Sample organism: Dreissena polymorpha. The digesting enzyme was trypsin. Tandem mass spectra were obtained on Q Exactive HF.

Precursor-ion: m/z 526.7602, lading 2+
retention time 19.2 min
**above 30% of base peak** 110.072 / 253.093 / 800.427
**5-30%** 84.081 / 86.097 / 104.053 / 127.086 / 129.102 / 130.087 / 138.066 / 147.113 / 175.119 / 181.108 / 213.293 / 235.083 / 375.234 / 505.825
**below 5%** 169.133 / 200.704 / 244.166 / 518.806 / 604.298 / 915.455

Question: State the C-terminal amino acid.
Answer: It is arginine (R).

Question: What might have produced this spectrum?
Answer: HDPVGGDISR
Confidence: very high

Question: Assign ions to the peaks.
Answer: 800.427 y8 | 253.093 b2 | 110.072 Imm-H | 86.097 Imm-L/I | 375.234 y3 | 175.119 y1 | 235.083 b2-H2O | 604.298 y6 | 915.455 y9

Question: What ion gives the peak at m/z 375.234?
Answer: m/z: 375.234 | Ion: y3 | Description: the last 3 residues (ISR), charge 1+